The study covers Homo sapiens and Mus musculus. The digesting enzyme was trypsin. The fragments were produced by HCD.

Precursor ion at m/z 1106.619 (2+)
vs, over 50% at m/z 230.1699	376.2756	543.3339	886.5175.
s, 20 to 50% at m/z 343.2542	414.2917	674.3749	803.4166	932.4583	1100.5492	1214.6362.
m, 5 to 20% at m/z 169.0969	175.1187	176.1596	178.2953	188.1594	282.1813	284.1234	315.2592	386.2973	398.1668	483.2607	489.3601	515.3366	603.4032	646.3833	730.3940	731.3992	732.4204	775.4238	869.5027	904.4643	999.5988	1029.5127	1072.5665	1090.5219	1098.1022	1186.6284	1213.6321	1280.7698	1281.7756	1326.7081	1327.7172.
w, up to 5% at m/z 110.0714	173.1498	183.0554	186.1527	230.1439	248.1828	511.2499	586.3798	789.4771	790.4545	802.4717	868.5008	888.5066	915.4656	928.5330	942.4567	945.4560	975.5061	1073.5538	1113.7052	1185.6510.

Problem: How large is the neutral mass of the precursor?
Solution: A neutral mass of 2211.223 Da follows from (m/z − 1.00728) × 2.

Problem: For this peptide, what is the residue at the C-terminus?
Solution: That is lysine (K).

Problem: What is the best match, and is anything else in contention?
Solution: [+229.1629]-LAEMEEPALLPGENIK[+229.1629] (very high, 99%)

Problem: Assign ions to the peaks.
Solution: 376.2756 [y1], 489.3601 [y2], 603.4032 [y3], 886.5175 [y6], 999.5988 [y7], 1280.7698 [y10], 343.2542 [b1], 414.2917 [b2], 543.3339 [b3], 674.3749 [b4], 803.4166 [b5], 932.4583 [b6], 1029.5127 [b7], 1100.5492 [b8], 1213.6321 [b9], 1326.7081 [b10], 586.3798 [y3-NH3], 868.5008 [y6-H2O], 315.2592 [a1], 386.2973 [a2], 515.3366 [a3], 646.3833 [a4], 775.4238 [a5], 904.4643 [a6], 1098.1022 [precursor-NH3++], 169.0969 [internal PA], 282.1813 [internal PAL], 284.1234 [internal PGE], 398.1668 [internal PGEN], 511.2499 [internal PGENI], 230.1699 [whole tag], 1214.6362 [b9 iso1], 1281.7756 [y10 iso1]

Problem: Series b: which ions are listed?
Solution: b1, b2, b3, b4, b5, b6, b7, b8, b9 and b10.

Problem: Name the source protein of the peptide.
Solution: Phosphatidylinositol-3,5-bisphosphate 3-phosphatase MTMR2 (Mtmr2, Q9Z2D1, Mus musculus), residues 70 to 85.

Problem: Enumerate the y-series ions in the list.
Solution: y1, y2, y3, y6, y7 and y10.

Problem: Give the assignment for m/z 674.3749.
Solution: It is b4 at m/z 674.3749: the first 4 residues (LAEM), charge 1+.